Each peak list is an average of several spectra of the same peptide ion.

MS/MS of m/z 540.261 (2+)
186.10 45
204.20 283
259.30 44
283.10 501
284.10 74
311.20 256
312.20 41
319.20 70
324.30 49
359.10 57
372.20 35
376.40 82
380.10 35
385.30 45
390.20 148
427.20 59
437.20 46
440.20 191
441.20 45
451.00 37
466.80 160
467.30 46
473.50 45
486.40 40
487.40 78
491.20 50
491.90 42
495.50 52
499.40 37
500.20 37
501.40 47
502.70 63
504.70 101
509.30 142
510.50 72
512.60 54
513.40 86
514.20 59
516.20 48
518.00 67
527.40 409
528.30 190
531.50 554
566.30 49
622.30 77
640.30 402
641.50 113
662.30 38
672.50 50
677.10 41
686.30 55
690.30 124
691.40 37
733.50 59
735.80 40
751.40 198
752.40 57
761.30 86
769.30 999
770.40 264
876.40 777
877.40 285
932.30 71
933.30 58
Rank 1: FYEIHADGK (near certain, 99%)
Calculated monoisotopic mass: 1078.5084 Da; Bond coverage: 7 of 8; Source protein: Lysine--tRNA ligase, cytoplasmic (krs1, Q9UUE6); Order taken from the database: G8-K9
Assignments:
186.10 45 "y2-H2O+"
204.20 283 "y2+"
259.30 44 "?"
283.10 501 "a2+"
284.10 74 "?"
311.20 256 "b2+"
312.20 41 "?"
319.20 70 "y3+"
324.30 49 "?"
359.10 57 "?"
372.20 35 "y4-H2O+"
376.40 82 "y7-H2O++"
380.10 35 "?"
385.30 45 "?"
390.20 148 "y4+"
427.20 59 "?"
437.20 46 "?"
440.20 191 "b3+"
441.20 45 "b3+ isotope"
451.00 37 "?"
466.80 160 "y8++"
467.30 46 "?"
473.50 45 "?"
486.40 40 "?"
487.40 78 "?"
491.20 50 "?"
491.90 42 "?"
495.50 52 "?"
499.40 37 "?"
500.20 37 "?"
501.40 47 "?"
502.70 63 "?"
504.70 101 "?"
509.30 142 "y5-H2O+"
510.50 72 "?"
512.60 54 "?"
513.40 86 "?"
514.20 59 "?"
516.20 48 "?"
518.00 67 "?"
527.40 409 "y5+"
528.30 190 "y5+ isotope"
531.50 554 "prec-H2O++"
566.30 49 "?"
622.30 77 "y6-H2O+"
640.30 402 "y6+"
641.50 113 "?"
662.30 38 "?"
672.50 50 "?"
677.10 41 "?"
686.30 55 "?"
690.30 124 "b5+"
691.40 37 "b5+ isotope"
733.50 59 "?"
735.80 40 "?"
751.40 198 "y7-H2O+"
752.40 57 "?"
761.30 86 "b6+"
769.30 999 "y7+"
770.40 264 "y7+ isotope"
876.40 777 "b7+"
877.40 285 "b7+ isotope"
932.30 71 "?"
933.30 58 "?"

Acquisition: The biological material was derived from Schizosaccharomyces pombe. The data were collected using CID fragmentation. MS2 resolution: low (0.5 m/z tolerance).